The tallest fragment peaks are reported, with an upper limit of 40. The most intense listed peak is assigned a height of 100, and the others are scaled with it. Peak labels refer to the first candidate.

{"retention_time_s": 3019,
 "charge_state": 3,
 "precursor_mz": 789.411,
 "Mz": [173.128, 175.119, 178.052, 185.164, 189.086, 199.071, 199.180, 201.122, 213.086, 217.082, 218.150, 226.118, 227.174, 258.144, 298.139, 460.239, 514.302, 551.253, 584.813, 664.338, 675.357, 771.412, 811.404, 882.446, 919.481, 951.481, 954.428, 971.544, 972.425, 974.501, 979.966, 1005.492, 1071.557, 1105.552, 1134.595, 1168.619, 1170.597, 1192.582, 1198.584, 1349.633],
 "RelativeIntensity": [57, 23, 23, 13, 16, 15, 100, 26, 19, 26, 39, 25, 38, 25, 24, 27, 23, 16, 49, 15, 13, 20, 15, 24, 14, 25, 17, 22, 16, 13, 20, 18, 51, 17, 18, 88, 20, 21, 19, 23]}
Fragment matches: 199.180 is a2, 201.122 is y2-NH3, 218.150 is y2, 227.174 is b2, 584.813 is y11(2+), 675.357 is y6, 771.412 is y14(2+), 951.481 is b16-NH3(2+), 974.501 is y9, 1071.557 is y10, 1168.619 is y11, 1170.597 is a9, 1198.584 is b9
What it could be:
  IIEQC[Nethylmaleimide]LNKMPPGEIKVDDAK (prob. 90%)
Cleavages seen: 7 of 19 | Organism: Rattus norvegicus

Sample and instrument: Sample from Rattus norvegicus. Digested with trypsin. These spectra were measured on Q Exactive HF.